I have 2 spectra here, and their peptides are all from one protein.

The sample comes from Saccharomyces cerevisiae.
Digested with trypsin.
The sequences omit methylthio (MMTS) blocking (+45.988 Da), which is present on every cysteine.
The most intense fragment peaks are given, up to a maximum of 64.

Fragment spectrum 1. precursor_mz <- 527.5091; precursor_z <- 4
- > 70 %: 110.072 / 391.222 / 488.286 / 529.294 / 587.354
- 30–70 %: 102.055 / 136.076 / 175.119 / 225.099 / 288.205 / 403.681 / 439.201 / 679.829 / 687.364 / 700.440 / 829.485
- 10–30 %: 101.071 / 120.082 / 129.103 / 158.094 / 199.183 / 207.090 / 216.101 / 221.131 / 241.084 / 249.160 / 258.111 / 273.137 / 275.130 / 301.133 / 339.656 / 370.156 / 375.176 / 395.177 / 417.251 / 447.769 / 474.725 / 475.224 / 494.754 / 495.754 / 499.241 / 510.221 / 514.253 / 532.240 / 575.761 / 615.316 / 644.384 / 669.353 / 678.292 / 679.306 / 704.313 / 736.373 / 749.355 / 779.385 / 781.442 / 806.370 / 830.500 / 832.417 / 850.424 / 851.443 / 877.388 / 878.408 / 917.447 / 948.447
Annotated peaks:
- 175.119: y1
- 288.205: y2
- 417.251: y3
- 488.286: y4
- 587.354: y5
- 700.440: y6
- 829.485: y7
- 275.130: b2
- 678.292: b6
- 339.656: b6++
- 375.176: b7++
- 806.370: b8
- 403.681: b8++
- 877.388: b9
- 439.201: b9++
- 948.447: b10
- 474.725: b10++
- 532.240: b11++
- 575.761: b12++
- 704.313: b14++
- 158.094: y1-NH3
- 395.177: b8-NH3++
- 216.101: int(TN)
- 258.111: int(QE)
- 101.071: imm. Q
- 102.055: imm. E
- 110.072: imm. H
- 475.224: b10++ M+1
Sequence: HHTSTNAGAADSQELVAEIR
Chance of being right: 99%

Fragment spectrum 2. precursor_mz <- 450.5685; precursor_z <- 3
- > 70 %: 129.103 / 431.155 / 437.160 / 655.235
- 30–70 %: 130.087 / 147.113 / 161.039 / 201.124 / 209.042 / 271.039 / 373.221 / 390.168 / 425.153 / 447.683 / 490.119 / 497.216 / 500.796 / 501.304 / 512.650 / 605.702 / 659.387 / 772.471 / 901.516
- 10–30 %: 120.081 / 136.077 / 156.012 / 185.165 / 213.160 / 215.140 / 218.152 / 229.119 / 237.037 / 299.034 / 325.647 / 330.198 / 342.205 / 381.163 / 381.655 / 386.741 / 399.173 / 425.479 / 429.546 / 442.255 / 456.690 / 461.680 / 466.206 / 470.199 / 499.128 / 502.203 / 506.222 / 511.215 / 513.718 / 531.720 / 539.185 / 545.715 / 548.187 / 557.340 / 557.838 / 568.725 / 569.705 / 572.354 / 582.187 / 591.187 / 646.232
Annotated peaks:
- 373.221: y3
- 572.354: y5
- 659.387: y6
- 330.198: y6++
- 772.471: y7
- 386.741: y7++
- 901.516: y8
- 500.796: y9++
- 557.340: y10++
- 237.037: b2
- 442.255: y8-H2O++
- 209.042: a2
- 342.205: int(IVE)
- 557.838: y10++ M+1
Sequence: SCIVELSAKPTR
Chance of being right: 99%

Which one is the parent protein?
Acetolactate synthase small subunit, mitochondrial (ILV6, P25605).

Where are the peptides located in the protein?
HHTSTNAGAADSQELVAEIR (181-200), SCIVELSAKPTR (243-254).

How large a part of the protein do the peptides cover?
10% (32 of 309 residues).